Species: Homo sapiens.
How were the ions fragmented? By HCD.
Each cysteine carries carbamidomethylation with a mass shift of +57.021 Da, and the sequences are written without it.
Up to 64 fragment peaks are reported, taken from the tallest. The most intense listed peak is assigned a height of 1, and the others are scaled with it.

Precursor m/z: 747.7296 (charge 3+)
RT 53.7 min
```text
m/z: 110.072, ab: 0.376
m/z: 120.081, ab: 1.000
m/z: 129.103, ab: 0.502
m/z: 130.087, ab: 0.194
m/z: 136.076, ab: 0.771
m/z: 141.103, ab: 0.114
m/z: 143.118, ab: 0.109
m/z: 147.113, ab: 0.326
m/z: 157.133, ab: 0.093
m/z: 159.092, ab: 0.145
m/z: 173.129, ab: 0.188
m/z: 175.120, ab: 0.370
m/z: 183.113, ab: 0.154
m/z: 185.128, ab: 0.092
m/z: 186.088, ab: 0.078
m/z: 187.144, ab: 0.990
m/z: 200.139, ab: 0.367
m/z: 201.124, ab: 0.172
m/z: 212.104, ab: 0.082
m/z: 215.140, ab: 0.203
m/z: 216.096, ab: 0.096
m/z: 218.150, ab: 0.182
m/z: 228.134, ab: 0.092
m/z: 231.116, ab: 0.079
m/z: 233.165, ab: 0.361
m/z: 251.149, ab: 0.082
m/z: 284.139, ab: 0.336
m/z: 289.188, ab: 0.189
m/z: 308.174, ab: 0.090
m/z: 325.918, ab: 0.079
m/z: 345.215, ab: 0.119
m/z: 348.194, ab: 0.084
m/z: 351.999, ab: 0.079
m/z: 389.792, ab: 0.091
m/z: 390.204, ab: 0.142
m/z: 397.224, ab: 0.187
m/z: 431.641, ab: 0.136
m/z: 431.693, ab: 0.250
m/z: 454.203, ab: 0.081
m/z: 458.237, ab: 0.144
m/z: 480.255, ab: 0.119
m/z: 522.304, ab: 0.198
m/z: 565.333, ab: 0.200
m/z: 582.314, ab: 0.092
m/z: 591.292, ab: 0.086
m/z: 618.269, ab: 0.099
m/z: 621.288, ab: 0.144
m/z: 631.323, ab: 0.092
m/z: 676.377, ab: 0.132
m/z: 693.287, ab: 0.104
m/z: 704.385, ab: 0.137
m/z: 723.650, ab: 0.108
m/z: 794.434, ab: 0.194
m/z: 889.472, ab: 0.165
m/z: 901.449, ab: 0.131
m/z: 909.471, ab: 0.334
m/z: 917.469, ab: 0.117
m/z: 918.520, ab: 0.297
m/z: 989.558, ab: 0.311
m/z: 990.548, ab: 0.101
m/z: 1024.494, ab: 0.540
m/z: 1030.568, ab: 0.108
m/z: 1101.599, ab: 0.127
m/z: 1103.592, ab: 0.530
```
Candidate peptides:
1. TLGLHPWIANIDDTQYLAAK isolated at M+1	very likely, 90%
Modified residues: none
Elemental formula: C103H158N26O30
Calculated monoisotopic mass: 2239.1637 Da
Intensity explained: 61%
Bond coverage: 12 of 19
Measured neutral mass: 2240.167 Da (M+1 peak)
Fragment assignments:
147.113 → y1
218.150 → y2
289.188 → y3
565.333 → y5
794.434 → y7
909.471 → y8
1024.494 → y9
215.140 → b2
522.304 → b5
918.520 → b8
989.558 → b9
1103.592 → b10
129.103 → y1-H2O
130.087 → y1-NH3
200.139 → y2-H2O
201.124 → y2-NH3
676.377 → y6-NH3
187.144 → a2
157.133 → int(IA-CO)
185.128 → int(IA)
186.088 → int(AN)
228.134 → int(NI)
251.149 → int(LH)
284.139 → int(PW)
308.174 → int(GLH)
348.194 → int(YLA)
397.224 → int(PWI)
110.072 → imm(H)
136.076 → imm(Y)
159.092 → imm(W)